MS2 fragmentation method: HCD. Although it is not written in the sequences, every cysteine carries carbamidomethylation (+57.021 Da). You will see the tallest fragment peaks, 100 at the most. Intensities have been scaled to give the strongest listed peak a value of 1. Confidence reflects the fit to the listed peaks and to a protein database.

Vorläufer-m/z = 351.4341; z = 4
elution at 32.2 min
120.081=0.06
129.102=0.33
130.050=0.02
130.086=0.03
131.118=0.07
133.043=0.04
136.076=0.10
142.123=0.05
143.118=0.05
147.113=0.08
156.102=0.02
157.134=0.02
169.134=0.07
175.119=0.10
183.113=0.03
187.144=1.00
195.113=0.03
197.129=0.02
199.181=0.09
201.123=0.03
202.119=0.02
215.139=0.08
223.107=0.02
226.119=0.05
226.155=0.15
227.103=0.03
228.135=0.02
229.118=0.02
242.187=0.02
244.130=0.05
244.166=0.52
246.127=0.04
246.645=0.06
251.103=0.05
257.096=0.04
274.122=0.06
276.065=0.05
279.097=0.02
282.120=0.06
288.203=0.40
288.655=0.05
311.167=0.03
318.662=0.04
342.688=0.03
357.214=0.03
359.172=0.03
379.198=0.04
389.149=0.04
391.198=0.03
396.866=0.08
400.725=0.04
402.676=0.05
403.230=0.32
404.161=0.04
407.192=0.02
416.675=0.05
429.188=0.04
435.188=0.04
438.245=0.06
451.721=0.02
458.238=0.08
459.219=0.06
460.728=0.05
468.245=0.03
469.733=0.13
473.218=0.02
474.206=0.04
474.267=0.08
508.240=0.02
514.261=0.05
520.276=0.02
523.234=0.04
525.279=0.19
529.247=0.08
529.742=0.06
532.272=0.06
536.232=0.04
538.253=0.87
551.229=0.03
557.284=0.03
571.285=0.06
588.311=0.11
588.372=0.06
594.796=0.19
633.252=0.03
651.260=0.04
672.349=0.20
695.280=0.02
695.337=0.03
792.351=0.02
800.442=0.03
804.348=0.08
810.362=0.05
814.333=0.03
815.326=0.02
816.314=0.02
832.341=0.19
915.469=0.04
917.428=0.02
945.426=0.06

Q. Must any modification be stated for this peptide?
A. No modification to report.

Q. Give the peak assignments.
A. y1 +K 147.113, y2 +P 244.166, y4 +GH 438.245, y5 +S 525.279, y6 +F 672.349, y7 +K 800.442, y7^2+ 400.725, y8 +D 915.469, y8^2+ 458.238, y9^2+ +C 538.253, y9^3+ 359.172, y10^2+ +L 594.796, y10^3+ 396.866, b2 +TI 215.139, y1-18 129.102, y1-17 130.086, y2-18 226.155, y9-18^2+ 529.247, y9-17^2+ 529.742, b2-18 197.129, a2 187.144, prec^3+ 468.245, internal DK 244.130, internal LC-28 246.127, internal LC 274.122, internal CD 276.065, internal SGH 282.120, internal LCD 389.149, internal DKF 391.198, internal CDK 404.161, internal FSGH 429.188, internal CDKF 551.229, imm F 120.081, imm C(cam) 133.043

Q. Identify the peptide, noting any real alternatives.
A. TILCDKFSGHPK
How sure: 0.99

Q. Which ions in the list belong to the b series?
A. b2.

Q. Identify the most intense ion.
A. Ion a2 is the peak at m/z 187.144: the first 2 residues (TI), charge 1+, minus CO.

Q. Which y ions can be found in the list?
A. y1, y2, y4, y5, y6, y7, y8, y9 and y10.

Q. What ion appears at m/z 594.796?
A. m/z 594.796 is assigned as y10^2+, that is, the last 10 residues (LCDKFSGHPK), charge 2+.